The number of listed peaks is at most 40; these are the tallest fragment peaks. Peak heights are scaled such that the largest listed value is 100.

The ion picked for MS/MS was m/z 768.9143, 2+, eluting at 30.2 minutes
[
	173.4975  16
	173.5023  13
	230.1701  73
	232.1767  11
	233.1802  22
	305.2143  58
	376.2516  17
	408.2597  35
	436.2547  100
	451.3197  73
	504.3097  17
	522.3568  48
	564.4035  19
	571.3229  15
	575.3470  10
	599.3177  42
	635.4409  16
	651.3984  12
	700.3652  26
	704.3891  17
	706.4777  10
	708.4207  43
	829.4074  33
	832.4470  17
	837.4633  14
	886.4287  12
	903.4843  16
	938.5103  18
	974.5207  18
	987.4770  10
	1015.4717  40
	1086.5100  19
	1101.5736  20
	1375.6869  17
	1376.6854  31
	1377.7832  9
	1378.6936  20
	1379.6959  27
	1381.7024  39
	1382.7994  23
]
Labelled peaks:
305.2143,intact tag
408.2597,a1
436.2547,b1
451.3197,y1
522.3568,y2
571.3229,a2
599.3177,b2
651.3984,y3
700.3652,b3
708.4207,y4
829.4074,b4
837.4633,y5
886.4287,b5
938.5103,y6
987.4770,a6
1015.4717,b6
1086.5100,b7
1101.5736,y7
Peptide: [TMTpro]-MYTEGEAK[TMTpro]
Probability: 0.99
Modified residues: a TMTpro tag on the N-terminus and a TMTpro tag on K8
Calculated monoisotopic mass: 1535.8151 Da
Intensity explained: 57%
Cleavages seen: 7 of 7
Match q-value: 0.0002
Protein: Acylphosphatase-2 (Acyp2, P35745)
Protein positions: 23-30
Neutral mass: 1535.814 Da
Looks chimeric with: [TMTpro]-AQAEQAALK[TMTpro] (2+, m/z 769.46): b2 504.3097, y2 564.4035, b3 575.3470, y3 635.4409, b4 704.3891, y4 706.4777, b5 832.4470, b6 903.4843, b7 974.5207

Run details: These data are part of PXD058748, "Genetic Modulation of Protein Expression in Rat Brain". Taxonomy: Rattus norvegicus. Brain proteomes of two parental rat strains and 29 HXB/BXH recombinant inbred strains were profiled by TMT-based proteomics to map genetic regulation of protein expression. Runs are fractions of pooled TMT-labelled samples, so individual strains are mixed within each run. Conditions of this sample: material: whole brain. Digestion enzyme: trypsin. The instrument was Orbitrap Fusion, and the fragmentation method was HCD.